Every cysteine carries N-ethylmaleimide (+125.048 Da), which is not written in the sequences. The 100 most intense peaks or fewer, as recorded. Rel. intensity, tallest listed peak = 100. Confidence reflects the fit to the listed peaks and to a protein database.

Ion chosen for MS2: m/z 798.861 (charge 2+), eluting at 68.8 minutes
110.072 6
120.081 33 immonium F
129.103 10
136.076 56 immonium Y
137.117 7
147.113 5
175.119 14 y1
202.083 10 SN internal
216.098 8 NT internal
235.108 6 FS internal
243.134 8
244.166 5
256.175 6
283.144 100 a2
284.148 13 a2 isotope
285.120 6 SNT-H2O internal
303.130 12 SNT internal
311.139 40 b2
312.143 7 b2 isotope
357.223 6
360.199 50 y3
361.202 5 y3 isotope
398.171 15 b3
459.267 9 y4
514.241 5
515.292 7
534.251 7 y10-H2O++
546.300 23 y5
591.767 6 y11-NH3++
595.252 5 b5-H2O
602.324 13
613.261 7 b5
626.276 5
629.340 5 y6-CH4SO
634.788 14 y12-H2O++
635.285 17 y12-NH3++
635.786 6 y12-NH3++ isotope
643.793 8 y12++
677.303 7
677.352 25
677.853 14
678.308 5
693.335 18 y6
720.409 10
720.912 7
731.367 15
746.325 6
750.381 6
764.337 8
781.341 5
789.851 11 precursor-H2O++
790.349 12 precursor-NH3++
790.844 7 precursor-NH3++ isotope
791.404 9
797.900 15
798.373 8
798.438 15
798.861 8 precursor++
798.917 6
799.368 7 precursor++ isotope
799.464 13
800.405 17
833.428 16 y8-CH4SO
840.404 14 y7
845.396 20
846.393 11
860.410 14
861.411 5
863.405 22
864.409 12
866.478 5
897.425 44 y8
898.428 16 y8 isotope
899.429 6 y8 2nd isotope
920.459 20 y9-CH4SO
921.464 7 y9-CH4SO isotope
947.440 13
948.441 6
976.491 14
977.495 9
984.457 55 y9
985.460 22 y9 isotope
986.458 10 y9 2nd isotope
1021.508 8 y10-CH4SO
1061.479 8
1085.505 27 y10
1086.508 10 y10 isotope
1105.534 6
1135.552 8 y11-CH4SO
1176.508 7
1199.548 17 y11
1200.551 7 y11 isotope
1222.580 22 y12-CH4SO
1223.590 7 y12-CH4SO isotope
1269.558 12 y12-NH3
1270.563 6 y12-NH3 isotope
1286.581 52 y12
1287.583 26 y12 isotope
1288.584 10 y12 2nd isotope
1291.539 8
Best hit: YFSNTSGFM[+15.9949]SVGQR (prob. 99%)
Elemental formula: C69H101N19O23S | Bond coverage: 11 of 13 | Protein match: U4/U6 small nuclear ribonucleoprotein Prp31 (Prp31, Q9VUM1) | Order not shown by the fragments: Y1-F2, G12-Q13

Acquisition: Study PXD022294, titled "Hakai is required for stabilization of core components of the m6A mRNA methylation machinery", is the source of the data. This sample is of Drosophila melanogaster origin. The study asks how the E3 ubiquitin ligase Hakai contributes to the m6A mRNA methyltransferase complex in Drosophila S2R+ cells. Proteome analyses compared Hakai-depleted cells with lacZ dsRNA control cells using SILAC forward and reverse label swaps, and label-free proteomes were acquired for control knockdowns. Experimental condition: strain: S2R+; material: cells; silac mix: Hakai knockdown (heavy) vs lacZ control knockdown (light), forward. The peptides result from digestion with trypsin. The instrument in this experiment was Q Exactive Plus; ions were fragmented by HCD.